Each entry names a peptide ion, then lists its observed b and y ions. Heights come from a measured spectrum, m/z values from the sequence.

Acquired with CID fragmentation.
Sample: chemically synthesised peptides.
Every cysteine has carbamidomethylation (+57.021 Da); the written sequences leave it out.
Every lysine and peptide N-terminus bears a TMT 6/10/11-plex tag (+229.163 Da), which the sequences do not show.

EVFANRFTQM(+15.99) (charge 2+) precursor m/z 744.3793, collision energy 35
294.112 10 y2+
359.213 320 b1+
395.159 10 y3+
458.281 260 b2+
473.769 160 b6++
542.228 20 y4+
547.303 40 b7++
597.827 140 b8++
605.350 230 b3+
661.856 999 b9++
676.387 90 b4+
790.430 100 b5+
812.372 60 y6+
883.409 110 y7+
946.531 60 b6+
1030.477 240 y8+
1093.599 40 b7+
1129.546 200 y9+
1194.647 110 b8+
1322.705 40 b9+

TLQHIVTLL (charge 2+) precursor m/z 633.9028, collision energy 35
245.186 24 y2+
346.234 49 y3+
355.213 219 b4++
412.255 560 y7++
445.302 49 y4+
461.290 828 b6++
511.813 999 b7++
558.386 49 y5+
568.355 292 b8++
572.361 97 b3+
709.419 146 b4+
822.503 219 b5+
823.504 97 y7+
921.572 195 b6+

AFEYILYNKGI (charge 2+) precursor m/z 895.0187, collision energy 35
301.207 180 b1+
448.276 210 b2+
468.789 10 y6++
525.331 20 y7++
546.381 200 y3+
577.318 709 b3+
606.863 20 y8++
660.424 430 y4+
671.384 40 y9++
740.382 849 b4+
744.919 50 y10++
800.961 919 b9++
823.488 869 y5+
829.471 999 b10++
853.466 939 b5+
936.572 889 y6+
966.550 679 b6+
1049.656 490 y7+
1129.613 320 b7+
1212.719 559 y8+
1243.656 180 b8+
1341.762 210 y9+
1488.830 300 y10+

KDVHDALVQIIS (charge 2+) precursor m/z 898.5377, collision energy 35
460.277 10 y4+
559.345 10 y5+
562.827 180 b6++
587.428 40 b1+
605.327 80 y11++
619.369 270 b7++
668.903 390 b8++
702.455 120 b2+
732.932 989 b9++
743.466 20 y7+
789.474 999 b10++
801.523 70 b3+
846.016 739 b11++
858.493 10 y8+
938.582 30 b4+
1053.609 120 b5+
1094.620 30 y10+
1124.646 30 b6+
1237.730 50 b7+
1336.799 80 b8+